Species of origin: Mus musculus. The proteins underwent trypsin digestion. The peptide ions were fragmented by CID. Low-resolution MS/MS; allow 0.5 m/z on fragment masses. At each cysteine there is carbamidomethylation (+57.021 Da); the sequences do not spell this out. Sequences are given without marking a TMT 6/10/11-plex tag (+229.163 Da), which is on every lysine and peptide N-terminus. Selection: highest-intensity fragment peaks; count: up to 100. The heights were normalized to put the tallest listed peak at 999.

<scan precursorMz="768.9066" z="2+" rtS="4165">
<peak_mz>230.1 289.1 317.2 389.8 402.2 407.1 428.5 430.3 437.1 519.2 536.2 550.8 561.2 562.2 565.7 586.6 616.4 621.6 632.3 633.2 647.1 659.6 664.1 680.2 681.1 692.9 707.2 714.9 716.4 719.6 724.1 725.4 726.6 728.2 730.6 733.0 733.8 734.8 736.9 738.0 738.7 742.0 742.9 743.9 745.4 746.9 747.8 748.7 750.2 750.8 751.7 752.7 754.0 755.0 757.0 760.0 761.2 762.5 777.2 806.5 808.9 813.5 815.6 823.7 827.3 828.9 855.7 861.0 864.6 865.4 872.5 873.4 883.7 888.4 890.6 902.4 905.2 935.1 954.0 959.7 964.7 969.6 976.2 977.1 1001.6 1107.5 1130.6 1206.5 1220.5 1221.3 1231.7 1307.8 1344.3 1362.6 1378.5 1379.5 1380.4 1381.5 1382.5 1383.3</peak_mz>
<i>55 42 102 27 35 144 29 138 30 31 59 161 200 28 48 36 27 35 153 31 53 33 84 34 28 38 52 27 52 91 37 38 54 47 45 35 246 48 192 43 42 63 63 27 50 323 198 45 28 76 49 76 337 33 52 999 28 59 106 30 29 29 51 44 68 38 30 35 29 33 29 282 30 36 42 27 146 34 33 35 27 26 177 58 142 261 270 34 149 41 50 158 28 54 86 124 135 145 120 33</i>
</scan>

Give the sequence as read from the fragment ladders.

The precursor appears at m/z 768.9066 with charge 2+; its neutral mass is 1535.799 Da.

From a start of water plus a proton (19.018), the y ions read from the C-terminal end:
y ion 407.1: +388.1 = a gap, left open
y ion 536.2: +129.1 = E
y ion 664.1: +127.9 = Q
y ion 777.2: +113.1 = L/I
y ion 905.2: +128.0 = Q
y ion 976.2: +71.0 = A
y ion 1107.5: +131.3 = M
y ion 1220.5: +113.0 = L/I
From the last y ion up to MH+: 316.3 = S with the terminal +229.16

b series (read from the N-terminus; start 1.007, a proton):
b1 317.2: +316.2 = S with the terminal +229.16
b2 430.3: +113.1 = L/I
b3 561.2: +130.9 = M
b4 632.3: +71.1 = A
b6 873.4: +241.1 = a gap that could be L/I + Q
b7 1001.6: +128.2 = Q
b8 1130.6: +129.0 = E
b9 1231.7: +101.1 = T
b10 1362.6: +130.9 = M
MH+ less water exceeds the last b ion by 156.2, corresponding to R

SLMAQLQETMR matches; calculated mass 1535.800 Da. The masses do not tell L from I, so that choice is not read from the ladders.

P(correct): 0.99
Annotation: 317.2 -> b1, 402.2 -> a2, 407.1 -> y3, 430.3 -> b2, 519.2 -> y4-NH3, 536.2 -> y4, 561.2 -> b3, 562.2 -> b3 iso1, 632.3 -> b4, 633.2 -> b4 iso1, 664.1 -> y5, 760.0 -> precursor-H2O²⁺, 777.2 -> y6, 873.4 -> b6, 888.4 -> y7-NH3, 905.2 -> y7, 976.2 -> y8, 977.1 -> y8 iso1, 1001.6 -> b7, 1107.5 -> y9, 1130.6 -> b8, 1220.5 -> y10, 1221.3 -> y10 iso1, 1231.7 -> b9, 1362.6 -> b10